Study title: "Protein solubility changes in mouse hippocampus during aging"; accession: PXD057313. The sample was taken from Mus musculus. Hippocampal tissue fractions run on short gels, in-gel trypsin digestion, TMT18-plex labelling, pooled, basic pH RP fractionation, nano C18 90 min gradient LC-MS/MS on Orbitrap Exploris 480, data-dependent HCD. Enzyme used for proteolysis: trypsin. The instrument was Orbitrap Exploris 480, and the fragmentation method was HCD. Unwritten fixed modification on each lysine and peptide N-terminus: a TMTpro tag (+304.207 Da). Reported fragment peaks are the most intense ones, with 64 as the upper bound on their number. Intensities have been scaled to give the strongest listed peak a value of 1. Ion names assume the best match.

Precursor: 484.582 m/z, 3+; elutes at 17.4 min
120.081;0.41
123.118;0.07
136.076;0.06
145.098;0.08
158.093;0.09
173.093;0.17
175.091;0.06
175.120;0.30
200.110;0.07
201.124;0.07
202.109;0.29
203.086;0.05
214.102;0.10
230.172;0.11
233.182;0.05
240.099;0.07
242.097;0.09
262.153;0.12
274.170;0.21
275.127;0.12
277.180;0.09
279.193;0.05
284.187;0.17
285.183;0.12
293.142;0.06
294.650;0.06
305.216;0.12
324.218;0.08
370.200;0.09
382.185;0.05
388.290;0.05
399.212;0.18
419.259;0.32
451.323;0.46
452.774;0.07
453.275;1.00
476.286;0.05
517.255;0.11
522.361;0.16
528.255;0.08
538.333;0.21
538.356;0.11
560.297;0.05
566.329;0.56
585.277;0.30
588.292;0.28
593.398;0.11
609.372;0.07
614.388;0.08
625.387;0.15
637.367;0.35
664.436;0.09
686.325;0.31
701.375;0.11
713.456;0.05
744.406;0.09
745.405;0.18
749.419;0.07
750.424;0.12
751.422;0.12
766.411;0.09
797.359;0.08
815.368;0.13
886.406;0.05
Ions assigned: {"175.120": "y1", "262.153": "y2", "399.212": "y3", "200.110": "y3^2", "528.255": "y4", "585.277": "y5", "293.142": "y5^2", "686.325": "y6", "815.368": "y7", "886.406": "y8", "419.259": "b2", "566.329": "b3", "637.367": "b4", "766.411": "b5", "158.093": "y1-NH3", "382.185": "y3-NH3", "797.359": "y7-H2O", "538.333": "a3", "609.372": "a4", "120.081": "imm. F", "305.216": "cleaved tag"}
Potential peptides: {"GGFAETGEHSR": 0.99}
Modifications: only the fixed ones
Chemical formula: C55[13C]7H95N17[15N]2O21
Theoretical neutral mass: 1450.7125 Da
Backbone bonds with an ion: 9 of 10
Protein's organism: Mus musculus
Neutral mass: 1450.724 Da
Stretches of unproven order: G1-G2